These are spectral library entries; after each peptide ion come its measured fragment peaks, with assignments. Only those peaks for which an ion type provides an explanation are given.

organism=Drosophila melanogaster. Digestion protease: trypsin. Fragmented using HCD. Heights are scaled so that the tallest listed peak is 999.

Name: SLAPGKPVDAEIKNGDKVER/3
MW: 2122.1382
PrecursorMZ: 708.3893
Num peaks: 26
173.129 835 a2
175.120 184 y1
183.114 56 b2-18
201.124 999 b2
244.166 497 a3
272.161 224 b3
283.178 576 PGK internal
354.214 101 APGK internal
383.195 86 PVDA internal
512.236 77 PVDAE internal
529.803 117 y9^2+
531.326 172 y4
594.325 88 y10^2+
618.006 222 y17^3+
625.323 113 PVDAEI internal
629.843 98 y11^2+
703.376 174 y6
785.418 648 y14^2+
800.392 127 y7-17
817.421 411 y7
877.982 97 y16^2+
926.504 577 y17^2+
945.513 274 y8
1058.594 74 y9
1187.632 91 y10
1569.821 80 y14
Assignment confidence: very strong

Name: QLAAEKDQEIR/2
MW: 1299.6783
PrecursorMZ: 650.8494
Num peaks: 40
101.072 81 a1
115.087 32 AA-28 internal
143.082 29 AA internal
175.120 254 y1
201.088 56 AE internal
214.156 527 a2
224.140 185 b2-18
225.124 85 b2-17
242.151 292 b2
272.125 35 AAE internal
288.204 442 y2
295.177 121 b3-18
296.162 245 b3-17
313.188 193 b3
329.183 54 AEK internal
366.215 64 b4-18
367.199 84 b4-17
384.225 31 b4
394.718 48 y6^2+
417.247 59 y3
494.759 72 y8^2+
495.258 100 b5-18
528.281 35 y4-17
530.277 168 y9^2+
545.307 388 y4
586.821 73 y10^2+
623.356 34 b6-18
641.844 583 p-18^2+
642.340 999 p-17^2+
660.335 364 y5
738.382 43 b7-18
739.366 82 b7-17
788.430 407 y6
917.473 436 y7
971.488 30 y8-17
988.511 448 y8
995.481 52 b9-18
1042.527 32 y9-17
1059.548 907 y9
1172.629 42 y10
Assignment confidence: very strong

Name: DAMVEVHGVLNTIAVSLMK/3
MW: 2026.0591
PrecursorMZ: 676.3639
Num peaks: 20
104.054 770 imm M
110.072 149 imm H
129.103 251 y1-18
147.114 212 y1
159.077 690 a2
187.072 534 b2
231.116 151 MV internal
258.146 155 AVS internal
278.154 197 y2
318.113 275 b3
478.270 290 y4
577.340 228 y5
648.377 999 y6
761.465 363 y7
862.512 192 y8
938.445 366 b9
976.556 224 y9
1051.525 192 b10
1245.736 171 y12
1246.729 189 y12 iso1
Assignment confidence: very strong

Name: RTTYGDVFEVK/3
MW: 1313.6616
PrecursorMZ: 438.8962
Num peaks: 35
102.056 83 imm E
112.088 41 imm R-17
120.082 498 imm F
129.103 621 y1-18
130.087 240 y1-17
136.076 999 imm Y
147.113 407 y1
173.056 107 GD internal
187.108 117 DV-28 internal
201.124 74 EV-28 internal
215.104 35 DV internal
219.151 38 VF-28 internal
228.172 59 y2-18
229.120 27 EV internal
246.182 345 y2
247.145 48 VF internal
249.124 67 FE-28 internal
258.158 46 b2
272.124 29 GDV internal
277.119 281 FE internal
331.210 99 a3
336.120 37 YGD internal
341.194 106 b3-18
357.215 153 y3-18
359.205 567 b3
375.224 93 y3
376.189 84 VFE internal
522.299 484 y4
551.297 53 a5
579.291 202 b5
621.364 155 y5
677.294 39 b6-17
694.318 799 b6
736.390 65 y6
793.411 146 y7
Assignment confidence: very strong

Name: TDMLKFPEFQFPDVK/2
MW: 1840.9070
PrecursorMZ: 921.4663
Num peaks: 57
102.056 28 imm E
104.054 483 imm M
120.081 191 imm F
129.103 765 y1-18
130.087 91 y1-17
147.113 159 y1
189.088 37 a2
199.109 34 PE-28 internal
213.088 141 PD internal
217.083 356 b2
217.137 65 ML-28 internal
227.103 89 PE internal
228.171 34 y2-18
242.187 208 LK internal
245.132 47 ML internal
246.182 376 y2
247.075 32 DM internal
276.135 37 FQ internal
276.171 36 KF internal
312.156 93 PDV internal
320.128 91 a3
330.114 56 b3-18
348.123 969 b3
360.158 64 DML internal
361.210 36 y3
373.227 31 MLK internal
374.173 75 FPE internal
389.257 35 LKF internal
423.202 25 FQF internal
433.212 117 a4
440.251 46 y4-18
443.196 26 b4-18
458.262 570 y4
459.225 24 FPDV internal
461.208 270 b4
502.232 110 PEFQ internal
520.298 82 MLKF internal
587.322 47 y5-18
589.303 53 b5
605.331 243 y5
649.299 209 PEFQF internal
691.362 31 y11^2+
708.378 46 a6
716.361 28 y6-17
718.362 183 b6-18
733.390 62 y6
736.373 462 b6
880.462 133 y7
962.468 47 b8
1009.495 54 y8
1088.538 36 y9-18
1106.555 999 y9
1235.615 58 y10-18
1237.593 49 b10
1253.624 571 y10
1381.720 227 y11
1384.665 53 b11
Assignment confidence: very strong